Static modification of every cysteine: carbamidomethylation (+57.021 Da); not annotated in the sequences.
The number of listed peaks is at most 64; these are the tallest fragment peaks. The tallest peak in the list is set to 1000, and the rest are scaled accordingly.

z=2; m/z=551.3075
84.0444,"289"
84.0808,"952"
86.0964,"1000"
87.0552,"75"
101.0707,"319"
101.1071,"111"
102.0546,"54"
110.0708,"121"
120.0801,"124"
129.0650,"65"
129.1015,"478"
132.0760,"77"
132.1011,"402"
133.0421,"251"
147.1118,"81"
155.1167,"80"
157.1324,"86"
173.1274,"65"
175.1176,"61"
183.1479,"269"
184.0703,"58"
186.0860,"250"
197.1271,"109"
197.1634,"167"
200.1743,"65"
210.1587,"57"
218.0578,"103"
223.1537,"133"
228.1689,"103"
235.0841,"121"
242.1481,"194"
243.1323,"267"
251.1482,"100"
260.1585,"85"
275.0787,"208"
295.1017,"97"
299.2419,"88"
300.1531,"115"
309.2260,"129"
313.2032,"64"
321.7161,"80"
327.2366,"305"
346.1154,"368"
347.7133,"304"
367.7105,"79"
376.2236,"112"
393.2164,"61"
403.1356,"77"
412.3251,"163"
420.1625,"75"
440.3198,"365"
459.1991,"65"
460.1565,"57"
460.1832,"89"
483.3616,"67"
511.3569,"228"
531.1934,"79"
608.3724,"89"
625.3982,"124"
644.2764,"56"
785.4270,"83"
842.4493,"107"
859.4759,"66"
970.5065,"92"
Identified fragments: 84.0444 = imm(Q-NH3), 84.0808 = imm(K-NH3), 86.0964 = imm(L/I), 87.0552 = imm(N), 101.0707 = imm(Q), 101.1071 = a1, 132.1011 = y1, 133.0421 = imm(C(cam)), 200.1743 = a2, 210.1587 = b2-H2O, 228.1689 = b2, 242.1481 = y2-H2O, 243.1323 = y2-NH3, 260.1585 = y2, 299.2419 = a3, 300.1531 = y3-NH3, 309.2260 = b3-H2O, 313.2032 = b6++, 327.2366 = b3, 346.1154 = int ANC, 393.2164 = b7++, 403.1356 = int ANCG, 412.3251 = a4, 440.3198 = b4, 459.1991 = y4-H2O, 460.1565 = int NCGQ, 460.1832 = y4-NH3, 483.3616 = a5, 511.3569 = b5, 608.3724 = b6-NH3, 625.3982 = b6, 785.4270 = b7, 842.4493 = b8, 970.5065 = b9
Interpretation: KVVIANCGQL
Probability: 99%
Molecular formula: C47H84N14O14S
Intensity explained: 65%
Cleavages seen: 8 of 9
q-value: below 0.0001
Protein: Peptidyl-prolyl cis-trans isomerase (LOC115592637, A0A671YJV0)
Protein's organism: Sparus aurata
Measured neutral mass: 1100.600 Da
Order taken from the database: K1-V2

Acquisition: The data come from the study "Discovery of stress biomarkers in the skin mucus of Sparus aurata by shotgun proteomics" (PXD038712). Taxon: Sparus aurata. Experimental condition: material: skin mucus; treatment: hypoxia. The protein sample was treated with trypsin for digestion. The spectra were recorded on Q Exactive.